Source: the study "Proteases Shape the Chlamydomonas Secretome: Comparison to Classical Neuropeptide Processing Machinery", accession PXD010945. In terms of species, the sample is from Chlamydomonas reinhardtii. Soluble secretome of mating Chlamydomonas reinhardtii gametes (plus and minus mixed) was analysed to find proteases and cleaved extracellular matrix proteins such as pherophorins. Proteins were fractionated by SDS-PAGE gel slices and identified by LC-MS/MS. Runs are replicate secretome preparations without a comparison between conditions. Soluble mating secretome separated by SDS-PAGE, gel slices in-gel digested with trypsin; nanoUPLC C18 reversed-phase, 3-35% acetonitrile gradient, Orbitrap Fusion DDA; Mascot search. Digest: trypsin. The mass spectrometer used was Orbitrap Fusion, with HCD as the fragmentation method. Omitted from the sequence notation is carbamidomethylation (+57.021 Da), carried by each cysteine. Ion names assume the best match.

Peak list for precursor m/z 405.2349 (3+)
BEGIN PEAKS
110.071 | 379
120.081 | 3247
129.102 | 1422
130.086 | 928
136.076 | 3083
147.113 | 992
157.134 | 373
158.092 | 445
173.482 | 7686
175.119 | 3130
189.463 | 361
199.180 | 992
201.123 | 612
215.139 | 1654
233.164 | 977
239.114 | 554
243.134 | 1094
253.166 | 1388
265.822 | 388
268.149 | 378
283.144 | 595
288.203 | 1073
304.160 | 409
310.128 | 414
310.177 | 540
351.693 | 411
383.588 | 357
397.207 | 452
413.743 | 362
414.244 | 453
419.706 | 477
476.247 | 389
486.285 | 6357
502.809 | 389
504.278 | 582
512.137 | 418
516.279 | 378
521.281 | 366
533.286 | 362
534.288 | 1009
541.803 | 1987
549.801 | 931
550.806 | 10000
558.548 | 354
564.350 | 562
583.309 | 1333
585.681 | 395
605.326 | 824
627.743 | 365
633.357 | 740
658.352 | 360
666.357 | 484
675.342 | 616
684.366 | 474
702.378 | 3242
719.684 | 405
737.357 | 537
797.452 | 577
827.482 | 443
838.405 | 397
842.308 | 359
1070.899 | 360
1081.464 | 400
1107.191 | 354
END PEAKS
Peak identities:
ion	m/z
y9(2+)	550.81
y8(2+)	486.29
y6	702.38
y1	175.12
y9-H2O(2+)	541.80
a2	215.14
b2	243.13
y5	605.33
internal-SI	201.12
y4	504.28
b7	797.45
y6-H2O	684.37
y1-NH3	158.09
y6(2+)	351.69
y2	304.16
Candidate: IELRPTSIER (almost certain)
Molecular formula: C52H92N16O17; Monoisotopic mass: 1212.6826 Da; Mass error: +0.2 ppm; Explained intensity: 44%; Cleavages seen: 8 of 9; Protein's organism: Chlamydomonas reinhardtii; Order not fixed by the main ion series: L3-R4